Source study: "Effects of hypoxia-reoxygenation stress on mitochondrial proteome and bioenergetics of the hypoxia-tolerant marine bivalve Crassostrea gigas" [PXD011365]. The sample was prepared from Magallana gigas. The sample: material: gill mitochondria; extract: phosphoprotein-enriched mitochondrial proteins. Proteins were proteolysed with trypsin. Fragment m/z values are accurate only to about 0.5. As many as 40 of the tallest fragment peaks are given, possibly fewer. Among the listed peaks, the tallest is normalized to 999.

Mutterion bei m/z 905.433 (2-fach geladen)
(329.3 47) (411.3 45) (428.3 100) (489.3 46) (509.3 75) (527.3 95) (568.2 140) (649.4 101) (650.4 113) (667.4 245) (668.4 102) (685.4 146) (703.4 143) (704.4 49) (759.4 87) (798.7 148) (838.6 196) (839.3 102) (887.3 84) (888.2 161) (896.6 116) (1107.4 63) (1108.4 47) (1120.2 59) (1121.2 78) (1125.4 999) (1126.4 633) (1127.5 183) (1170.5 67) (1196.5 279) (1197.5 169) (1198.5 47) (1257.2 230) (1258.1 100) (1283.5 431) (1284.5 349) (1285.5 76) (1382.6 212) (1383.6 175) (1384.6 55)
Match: TINVVSAPYEDSWGSGK (confidence 90%)
Calculated monoisotopic mass: 1808.8581 Da
Share of listed intensity explained: 66%
Bond coverage: 6 of 16
Neutral mass: 1808.851 Da
Fragment assignments: 1125.4 is y10 | 1196.5 is y11 | 1283.5 is y12 | 1382.6 is y13 | 798.7 is y15^2+ | 329.3 is b3 | 428.3 is b4 | 527.3 is b5 | 685.4 is b7 | 1107.4 is y10-H2O | 411.3 is b4-NH3 | 509.3 is b5-H2O | 667.4 is b7-H2O | 896.6 is parent-H2O^2+ | 1126.4 is y10 M+1 | 1197.5 is y11 M+1 | 1284.5 is y12 M+1 | 1383.6 is y13 M+1